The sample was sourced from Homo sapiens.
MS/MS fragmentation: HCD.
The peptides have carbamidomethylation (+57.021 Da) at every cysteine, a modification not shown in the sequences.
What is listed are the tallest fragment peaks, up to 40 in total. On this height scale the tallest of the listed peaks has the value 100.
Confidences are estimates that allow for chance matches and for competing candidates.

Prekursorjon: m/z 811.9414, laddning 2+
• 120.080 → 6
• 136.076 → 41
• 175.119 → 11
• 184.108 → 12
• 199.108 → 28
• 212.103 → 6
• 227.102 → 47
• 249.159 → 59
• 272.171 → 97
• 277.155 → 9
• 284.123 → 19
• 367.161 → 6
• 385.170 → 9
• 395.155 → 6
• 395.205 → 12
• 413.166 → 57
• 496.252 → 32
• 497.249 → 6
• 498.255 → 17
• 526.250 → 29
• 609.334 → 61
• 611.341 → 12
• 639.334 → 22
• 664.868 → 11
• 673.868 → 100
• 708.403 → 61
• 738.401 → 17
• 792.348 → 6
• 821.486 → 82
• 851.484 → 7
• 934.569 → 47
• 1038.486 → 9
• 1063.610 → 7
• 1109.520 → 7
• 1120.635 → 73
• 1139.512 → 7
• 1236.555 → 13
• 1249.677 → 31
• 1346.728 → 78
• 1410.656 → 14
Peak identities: 175.119: y1; 395.205: y3; 496.252: y4; 609.334: y5; 708.403: y6; 821.486: y7; 934.569: y8; 1063.610: y9; 1120.635: y10; 1249.677: y11; 1346.728: y12; 673.868: y12^2; 277.155: b2; 664.868: y12-H2O^2; 249.159: a2; 199.108: int PE-CO; 227.102: int PE; 284.123: int PEG; 413.166: int PEGE; 526.250: int PEGEI; 639.334: int PEGEIL; 136.076: Y immonium
Best match: YIPEGEILVITYGR
Probability: 99%
Also possible: none
Modifications: none; Calculated mass: 1621.8716 Da; Precursor error: -2.0 ppm; Matched intensity: 78%; Cleavages seen: 11 of 13; Protein: Serine-threonine kinase receptor-associated protein (STRAP, Q9Y3F4); Residues: 191-204; Species: Homo sapiens; Measured neutral mass: 1621.868 Da